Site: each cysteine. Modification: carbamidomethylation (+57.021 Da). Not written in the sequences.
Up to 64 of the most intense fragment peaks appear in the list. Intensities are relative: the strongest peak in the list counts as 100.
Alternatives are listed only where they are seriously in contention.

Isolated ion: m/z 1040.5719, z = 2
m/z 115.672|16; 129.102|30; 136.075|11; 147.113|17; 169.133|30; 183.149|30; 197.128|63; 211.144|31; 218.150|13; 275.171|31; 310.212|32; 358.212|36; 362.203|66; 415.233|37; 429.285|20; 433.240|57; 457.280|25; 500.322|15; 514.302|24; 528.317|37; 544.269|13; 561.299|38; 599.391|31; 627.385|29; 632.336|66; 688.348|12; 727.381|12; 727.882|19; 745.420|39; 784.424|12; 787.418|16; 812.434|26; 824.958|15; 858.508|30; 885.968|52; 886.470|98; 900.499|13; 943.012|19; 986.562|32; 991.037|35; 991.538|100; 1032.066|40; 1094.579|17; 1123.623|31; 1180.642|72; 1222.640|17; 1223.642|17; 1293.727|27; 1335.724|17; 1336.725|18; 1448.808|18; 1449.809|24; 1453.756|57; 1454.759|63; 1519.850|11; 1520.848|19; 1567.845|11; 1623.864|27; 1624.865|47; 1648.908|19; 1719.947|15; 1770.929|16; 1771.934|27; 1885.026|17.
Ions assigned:
y1-H2O	129.102
y1	147.113
a2	169.133
int. PI-CO	183.149
b2	197.128
int. PI	211.144
y2	218.150
y3	275.171
b3	310.212
int. PIF	358.212
y4	362.203
y5-H2O	415.233
a4	429.285
y5	433.240
b4	457.280
b5	514.302
int. PIFGI	528.317
y6-NH3	544.269
y6	561.299
a6	599.391
b6	627.385
y7	632.336
int. PIFGIC	688.348
y14 2+	727.381
y14 2+ 13C	727.882
y8	745.420
b7	787.418
y16 2+	812.434
y9	858.508
y17 2+	885.968
y17 2+ 13C	886.470
b8	900.499
y10	986.562
y19 2+	991.037
p-NH3 2+	1032.066
b10	1094.579
y11	1123.623
y12	1180.642
b11	1222.640
b11 13C	1223.642
y13	1293.727
b12	1335.724
b12 13C	1336.725
b13	1448.808
b13 13C	1449.809
y14	1453.756
y14 13C	1454.759
b14	1519.850
b14 13C	1520.848
y16	1623.864
y16 13C	1624.865
y17	1770.929
y17 13C	1771.934
Likeliest peptide: VPIFGICLGHQLLAQASGAK [secure]
Calculated monoisotopic mass: 2079.1299 Da | Precursor mass error: -0.3 ppm | Bond coverage: 19 of 19 | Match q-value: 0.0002 | Taxon: Phaffia rhodozyma | Observed mass: 2079.129 Da

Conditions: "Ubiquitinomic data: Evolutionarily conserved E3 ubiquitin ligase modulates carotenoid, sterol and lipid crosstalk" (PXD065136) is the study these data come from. The material is from Phaffia rhodozyma. The sample: strain: CBS 6938; material: cells; time: 12 h culture; extract: K-ε-GG ubiquitin remnant peptide enrichment. Cleavage enzyme: trypsin. Note that the data were acquired on Q Exactive HF-X with HCD fragmentation.